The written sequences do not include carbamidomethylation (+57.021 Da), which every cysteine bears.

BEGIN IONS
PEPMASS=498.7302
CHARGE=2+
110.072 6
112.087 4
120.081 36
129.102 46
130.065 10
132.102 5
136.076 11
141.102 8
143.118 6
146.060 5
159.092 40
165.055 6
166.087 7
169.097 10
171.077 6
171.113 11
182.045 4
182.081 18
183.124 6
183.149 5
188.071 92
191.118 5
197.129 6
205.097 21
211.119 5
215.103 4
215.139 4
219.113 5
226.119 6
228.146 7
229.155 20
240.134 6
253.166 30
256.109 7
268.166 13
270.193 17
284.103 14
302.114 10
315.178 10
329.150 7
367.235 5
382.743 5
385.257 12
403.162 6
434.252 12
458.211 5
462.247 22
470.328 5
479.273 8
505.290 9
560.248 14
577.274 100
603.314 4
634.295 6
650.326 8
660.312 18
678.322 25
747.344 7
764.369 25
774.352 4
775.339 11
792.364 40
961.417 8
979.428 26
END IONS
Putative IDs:
  RASFDTNW (confidence 99%)
Mods: none
Calculated mass: 995.4461 Da
Precursor error: -0.2 ppm
Share of listed intensity explained: 45%
Bonds covered: 6 of 7
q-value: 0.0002
Source protein: Mitochondrial import receptor subunit TOM40 homolog (tomm-40, Q18090)
Residues: 254-261
Protein's organism: Caenorhabditis elegans
Neutral mass: 995.446 Da
Peptide ends: one end was not made by the enzyme
Order taken from the database: R1-A2
Ion assignments: 112.087 (immonium R-NH3), 120.081 (immonium F), 159.092 (immonium W), 205.097 (y1+), 211.119 (b2-NH3+), 228.146 (b2+), 302.114 (y2-NH3+), 315.178 (b3+), 403.162 (y3-NH3+), 434.252 (a4+), 462.247 (b4+), 560.248 (b5-NH3+), 577.274 (b5+), 650.326 (a6+), 660.312 (b6-H2O+), 678.322 (b6+), 764.369 (a7+), 774.352 (b7-H2O+), 775.339 (b7-NH3+), 792.364 (b7+)

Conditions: Sample organism: Caenorhabditis elegans. Experimental condition: strain: syp-4::ha(ie29); gfp::cosa-1(meIs8); genotype: HA-tagged SYP-4, GFP-tagged COSA-1; material: meiotic nuclei from germline; time: young adult (48 hours after L1); medium: peptone-enriched nematode growth medium with E. coli OP50; treatment: bait: anti-HA antibody (SYP-4::HA); extract: anti-HA immunoprecipitation, in-gel digestion. Digestion enzyme: chymotrypsin.